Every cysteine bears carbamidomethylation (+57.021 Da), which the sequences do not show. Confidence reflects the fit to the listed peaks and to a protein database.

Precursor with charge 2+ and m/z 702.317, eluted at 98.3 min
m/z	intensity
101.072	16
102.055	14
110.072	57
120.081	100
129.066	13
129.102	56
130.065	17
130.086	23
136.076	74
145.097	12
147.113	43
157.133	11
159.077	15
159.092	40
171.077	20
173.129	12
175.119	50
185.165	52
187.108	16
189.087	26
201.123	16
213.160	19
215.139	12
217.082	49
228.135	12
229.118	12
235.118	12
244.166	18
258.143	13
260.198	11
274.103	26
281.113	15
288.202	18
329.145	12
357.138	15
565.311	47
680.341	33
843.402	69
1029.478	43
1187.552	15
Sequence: TDGTWYDYNLR 0.99
Modifications: none | Elemental formula: C63H86N16O21 | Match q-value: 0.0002 | Measured neutral mass: 1402.619 Da
Interpreted peaks:
101.072	16	?
102.055	14	?
110.072	57	?
120.081	100	?
129.066	13	?
129.102	56	?
130.065	17	?
130.086	23	?
136.076	74	immonium Y
145.097	12	?
147.113	43	?
157.133	11	?
159.077	15	internal-GT
159.092	40	immonium W
171.077	20	?
173.129	12	?
175.119	50	y1
185.165	52	?
187.108	16	?
189.087	26	a2
201.123	16	?
213.160	19	?
215.139	12	?
217.082	49	b2
228.135	12	internal-NL
229.118	12	?
235.118	12	?
244.166	18	?
258.143	13	?
260.198	11	?
274.103	26	b3
281.113	15	?
288.202	18	y2
329.145	12	?
357.138	15	b4-H2O
565.311	47	y4
680.341	33	y5
843.402	69	y6
1029.478	43	y7
1187.552	15	y9

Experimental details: Organisms in this study: Caenorhabditis elegans and Homo sapiens. Protease used: trypsin. Instrument used: Q Exactive HF. Fragmentation used: HCD.